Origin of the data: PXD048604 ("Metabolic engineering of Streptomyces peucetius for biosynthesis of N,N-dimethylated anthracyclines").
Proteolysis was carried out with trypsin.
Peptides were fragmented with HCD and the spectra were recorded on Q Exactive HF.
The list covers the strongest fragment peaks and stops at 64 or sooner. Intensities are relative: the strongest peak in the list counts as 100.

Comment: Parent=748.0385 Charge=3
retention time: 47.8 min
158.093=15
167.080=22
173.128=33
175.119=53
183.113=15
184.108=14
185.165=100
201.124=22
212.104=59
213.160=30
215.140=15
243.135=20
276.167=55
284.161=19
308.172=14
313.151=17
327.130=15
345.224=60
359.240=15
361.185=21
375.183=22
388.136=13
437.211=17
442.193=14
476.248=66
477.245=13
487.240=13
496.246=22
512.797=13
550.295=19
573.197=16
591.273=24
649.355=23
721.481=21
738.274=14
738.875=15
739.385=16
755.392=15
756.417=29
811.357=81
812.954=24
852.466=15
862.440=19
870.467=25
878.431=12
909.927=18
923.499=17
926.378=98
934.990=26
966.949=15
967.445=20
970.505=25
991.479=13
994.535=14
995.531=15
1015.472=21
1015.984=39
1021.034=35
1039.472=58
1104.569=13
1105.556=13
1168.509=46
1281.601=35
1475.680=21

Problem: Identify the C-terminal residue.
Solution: R (arginine).

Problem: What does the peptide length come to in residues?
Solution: It contains 20 residues.

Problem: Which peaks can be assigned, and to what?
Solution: {"175.119": "y1+", "276.167": "y2+", "476.248": "y4+", "591.273": "y5+", "811.357": "y7+", "926.378": "y8+", "1039.472": "y9+", "1168.509": "y10+", "1281.601": "y11+", "1475.680": "y13+", "909.927": "y16++", "966.949": "y17++", "1015.472": "y18++", "213.160": "b2+", "158.093": "y1-NH3+", "185.165": "a2+", "184.108": "internal PN-CO", "212.104": "internal PN", "215.140": "internal EL-CO", "243.135": "internal EL", "308.172": "internal LGH", "313.151": "internal PNT", "437.211": "internal ELGH", "442.193": "internal PNTE", "967.445": "y17++ M+1"}

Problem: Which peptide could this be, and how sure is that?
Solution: LVPNTELGHLELN[+0.9840]GYDAETR, probability 0.99